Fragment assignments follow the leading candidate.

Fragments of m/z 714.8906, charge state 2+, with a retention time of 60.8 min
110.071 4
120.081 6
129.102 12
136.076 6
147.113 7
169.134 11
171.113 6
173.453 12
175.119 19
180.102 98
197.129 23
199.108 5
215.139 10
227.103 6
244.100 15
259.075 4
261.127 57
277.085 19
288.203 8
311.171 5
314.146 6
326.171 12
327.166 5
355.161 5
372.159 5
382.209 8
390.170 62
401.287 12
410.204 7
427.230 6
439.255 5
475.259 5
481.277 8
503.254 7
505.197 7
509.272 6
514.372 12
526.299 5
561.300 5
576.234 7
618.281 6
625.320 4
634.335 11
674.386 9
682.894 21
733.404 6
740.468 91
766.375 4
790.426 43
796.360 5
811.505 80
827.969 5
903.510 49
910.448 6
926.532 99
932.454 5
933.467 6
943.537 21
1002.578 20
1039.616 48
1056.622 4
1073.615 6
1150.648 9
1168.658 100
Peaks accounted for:
175.119,y1
288.203,y2
401.287,y3
514.372,y4
740.468,y6
811.505,y7
926.532,y8
1039.616,y9
1168.658,y10
261.127,b2
390.170,b3
503.254,b4
618.281,b5
1150.648,y10-H2O
197.129,b2-CH4SO
326.171,b3-CH4SO
372.159,b3-H2O
439.255,b4-CH4SO
625.320,b6-CH4SO
475.259,a4
682.894,precursor-CH4SO^2
199.108,internal PE-CO
227.103,internal PE
259.075,internal M[Oxidation]E-H2O
277.085,internal M[Oxidation]E
505.197,internal M[Oxidation]ELD
Ranking:
#1 LM[Oxidation]ELDAPEIIIR [0.99]
Modified residues: oxidation on M2
Matched intensity: 61%
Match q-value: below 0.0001
Source protein: DNA-directed RNA polymerase subunit beta' (rpoC, A0AA86AKX5)
Residues: 292-303
Protein's organism: Sulfurospirillum multivorans
Measured neutral mass: 1427.767 Da
Residues the ladder does not order: L1-M2, P7-E8
Looks chimeric with: LGANAVLGVSMAVAR, charge 2, m/z 714.90; its peaks: b2 171.113, b5 427.230, b6 526.299, y6 634.335, y7 733.404, y8 790.426, y9 903.510, y10 1002.578, y11 1073.615

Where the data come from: The study's record names Sulfurospirillum multivorans and Sulfurospirillum cavolei NBRC 109482. Sample conditions: material: cells; extract: crude extract, short SDS gel cleanup. Proteins were subjected to digestion with trypsin. Instrument: Orbitrap Fusion; fragmentation: HCD.